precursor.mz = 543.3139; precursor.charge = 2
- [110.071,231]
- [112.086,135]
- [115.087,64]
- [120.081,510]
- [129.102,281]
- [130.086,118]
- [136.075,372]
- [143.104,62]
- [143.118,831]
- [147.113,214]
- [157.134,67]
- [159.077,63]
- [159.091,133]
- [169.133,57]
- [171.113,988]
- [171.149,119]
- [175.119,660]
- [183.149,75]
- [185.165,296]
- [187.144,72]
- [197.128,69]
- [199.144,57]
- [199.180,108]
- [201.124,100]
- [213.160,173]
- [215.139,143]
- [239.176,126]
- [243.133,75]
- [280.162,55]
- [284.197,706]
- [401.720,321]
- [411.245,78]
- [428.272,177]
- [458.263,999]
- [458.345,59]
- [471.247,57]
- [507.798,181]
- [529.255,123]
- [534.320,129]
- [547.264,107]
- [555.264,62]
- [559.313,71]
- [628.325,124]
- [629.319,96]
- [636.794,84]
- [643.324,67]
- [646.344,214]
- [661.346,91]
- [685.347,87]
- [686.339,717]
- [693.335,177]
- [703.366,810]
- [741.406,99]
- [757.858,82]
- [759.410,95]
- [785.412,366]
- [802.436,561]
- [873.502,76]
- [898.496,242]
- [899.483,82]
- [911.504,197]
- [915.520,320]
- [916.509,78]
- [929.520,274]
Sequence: AVLVGSMPRR - 0.99
Mods: none
Calculated monoisotopic mass: 1084.6175 Da
Precursor mass error: -3.9 ppm
Cleavages seen: 8 of 9
Protein match: Malate dehydrogenase, cytoplasmic (Mdh1, P14152)
Protein positions: 84-93
Ions assigned: 458.263 = y8++ | 171.113 = b2 | 143.118 = a2 | 703.366 = y6 | 686.339 = y6-NH3 | 284.197 = b3 | 175.119 = y1 | 802.436 = y7 | 785.412 = y7-NH3 | 401.720 = y7++ | 915.520 = y8 | 185.165 = internal VL-CO | 898.496 = y8-NH3 | 646.344 = y5 | 911.504 = b9 | 507.798 = y9++ | 428.272 = y3 | 213.160 = internal VL | 112.086 = imm. R-NH3 | 629.319 = y5-NH3 | 411.245 = y3-NH3 | 559.313 = y4

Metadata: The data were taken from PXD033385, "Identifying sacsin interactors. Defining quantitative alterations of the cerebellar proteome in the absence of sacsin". Organisms in this study: Homo sapiens and Mus musculus. Recorded for this sample: strain: C57BL/6; material: cerebellum; genotype: wild type; extract: whole tissue lysate (8 M urea); method: Orbitrap Exploris 480. The peptides result from digestion with trypsin. Fragmentation: HCD.